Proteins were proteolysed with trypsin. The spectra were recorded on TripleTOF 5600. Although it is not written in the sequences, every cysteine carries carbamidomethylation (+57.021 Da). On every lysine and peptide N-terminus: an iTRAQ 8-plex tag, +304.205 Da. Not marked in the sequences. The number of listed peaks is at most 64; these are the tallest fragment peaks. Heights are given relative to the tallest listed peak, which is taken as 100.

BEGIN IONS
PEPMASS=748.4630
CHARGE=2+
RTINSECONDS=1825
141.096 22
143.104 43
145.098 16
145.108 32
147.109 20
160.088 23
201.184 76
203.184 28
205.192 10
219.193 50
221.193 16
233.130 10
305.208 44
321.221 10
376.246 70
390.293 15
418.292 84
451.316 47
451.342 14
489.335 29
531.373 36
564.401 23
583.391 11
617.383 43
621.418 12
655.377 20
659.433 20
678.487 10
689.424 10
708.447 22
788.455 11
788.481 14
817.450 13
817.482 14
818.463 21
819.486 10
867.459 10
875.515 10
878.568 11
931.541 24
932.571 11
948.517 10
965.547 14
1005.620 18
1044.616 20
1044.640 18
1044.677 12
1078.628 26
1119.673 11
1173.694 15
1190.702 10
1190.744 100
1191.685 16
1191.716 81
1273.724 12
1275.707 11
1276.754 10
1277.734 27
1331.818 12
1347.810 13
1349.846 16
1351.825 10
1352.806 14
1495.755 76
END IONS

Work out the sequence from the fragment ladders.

The precursor has m/z 748.4630 and charge 2+, which gives a neutral mass of 1494.911 Da.

The y series is read from the C-terminus and starts from water plus a proton (19.018):
y1 451.316: +432.298 = K(+304.21)
y2 564.401: +113.085 = L/I
y3 621.418: +57.017 = G
y4 708.447: +87.029 = S
y6 965.547: +257.100 = a mass that would fit A + W, or C(+57.02) + P, or E + Q
y7 1078.628: +113.081 = L/I
Remainder from the last y ion to MH+: 417.29 = L/I with the terminal +304.21

b ladder as read from the N-terminus, with a proton (1.007) as the base:
b1 418.292: +417.285 = L/I with the terminal +304.21
b2 531.373: +113.081 = L/I
b3 659.433: +128.060 = Q
b4 788.481: +129.048 = E
b5 875.515: +87.034 = S
Final b -> MH+ less water: 602.39 = an open gap

The match is ILQESGLK (calculated mass 1494.923 Da). The masses do not tell L from I, so that choice is not read from the ladders.

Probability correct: 0.95
Other candidates: LIQESGLK (0.05)
Peak identities for the leading candidate: 451.32 y(1) | 564.40 y(2) | 621.42 y(3) | 708.45 y(4) | 965.55 y(6) | 1078.63 y(7) | 418.29 b(1) | 531.37 b(2) | 659.43 b(3) | 788.48 b(4) | 875.52 b(5) | 819.49 y(5)-H2O | 948.52 y(6)-NH3 | 390.29 a(1) | 305.21 whole tag